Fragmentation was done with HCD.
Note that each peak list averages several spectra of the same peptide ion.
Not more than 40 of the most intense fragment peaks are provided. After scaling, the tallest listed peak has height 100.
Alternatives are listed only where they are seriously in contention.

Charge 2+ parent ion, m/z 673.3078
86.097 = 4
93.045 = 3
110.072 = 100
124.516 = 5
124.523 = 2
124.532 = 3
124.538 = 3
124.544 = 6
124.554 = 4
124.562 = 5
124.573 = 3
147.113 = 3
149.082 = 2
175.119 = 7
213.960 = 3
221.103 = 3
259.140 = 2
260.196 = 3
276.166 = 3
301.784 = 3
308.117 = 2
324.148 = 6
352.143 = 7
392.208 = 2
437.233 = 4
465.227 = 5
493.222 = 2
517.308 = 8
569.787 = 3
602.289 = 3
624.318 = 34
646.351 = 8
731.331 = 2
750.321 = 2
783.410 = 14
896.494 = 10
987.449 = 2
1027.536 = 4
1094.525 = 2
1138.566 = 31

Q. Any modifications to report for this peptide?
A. Yes, it carries phosphorylation on T2.

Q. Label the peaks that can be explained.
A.
175.12	y(1) +R
276.17	y(2) +T
517.31	y(4) +QI
646.35	y(5) +E
783.41	y(6) +H
392.21	y(6)++
896.49	y(7) +I
1027.54	y(8) +M
259.14	y(2)-NH3
221.10	b(2)-H3PO4
352.14	b(3)-H3PO4
465.23	b(4)-H3PO4
602.29	b(5)-H3PO4
731.33	b(6)-H3PO4
624.32	parent-H3PO4++
86.10	Imm-L/I
110.07	Imm-H

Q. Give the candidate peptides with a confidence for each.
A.
- HT[Phospho]MIHEQITR | high

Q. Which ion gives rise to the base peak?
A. Identity of m/z 110.072: Imm-H - the immonium ion of histidine.

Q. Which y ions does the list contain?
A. y1, y2, y4, y5, y6, y7 and y8.